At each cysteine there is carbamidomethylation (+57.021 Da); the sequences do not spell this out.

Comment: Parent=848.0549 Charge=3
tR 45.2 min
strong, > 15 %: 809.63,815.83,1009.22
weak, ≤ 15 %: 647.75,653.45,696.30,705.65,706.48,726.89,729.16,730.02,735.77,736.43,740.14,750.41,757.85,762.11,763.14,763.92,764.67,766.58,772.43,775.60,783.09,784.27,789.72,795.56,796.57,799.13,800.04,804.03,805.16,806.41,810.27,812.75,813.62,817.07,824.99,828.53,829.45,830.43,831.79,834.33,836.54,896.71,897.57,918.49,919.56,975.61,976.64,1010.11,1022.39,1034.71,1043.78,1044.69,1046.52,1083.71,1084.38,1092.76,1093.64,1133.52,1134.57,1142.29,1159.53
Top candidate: SATVS[Phospho]PQPSHHSLSAGPDLTESEK
Assignment confidence: 90%
Not ruled out: S[Phospho]ATVSPQPSHHSLSAGPDLTESEK, probability 5%
Molecular formula: C103H165N30O43P; Monoisotopic mass: 2541.1384 Da; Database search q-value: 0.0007; Measured neutral mass: 2541.143 Da; Residues the ladder does not order: S1-S5, P6-Q7, P8-L13, A15-D18, L19-K24
Peak labels (top candidate):
- 815.83: precursor-H3PO4³⁺
- 1009.22: y19²⁺
- 896.71: y17²⁺
- 795.56: y22³⁺ or y15-H2O²⁺
- 1133.52: y11
- 1134.57: y11 M+1
- 1046.52: y10
- 706.48: y6

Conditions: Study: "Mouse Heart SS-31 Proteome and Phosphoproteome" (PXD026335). The sample under study is from Mus musculus. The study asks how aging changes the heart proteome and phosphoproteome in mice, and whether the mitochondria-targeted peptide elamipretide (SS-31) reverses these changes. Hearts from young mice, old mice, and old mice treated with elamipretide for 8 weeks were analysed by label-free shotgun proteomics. Recorded for this sample: material: heart; extract: phosphopeptide enrichment (Fe-IMAC); method: LTQ Orbitrap Velos, CID ion trap MS/MS. The proteins underwent trypsin digestion. Fragmentation was done with CID. MS2 resolution: low (0.5 m/z tolerance).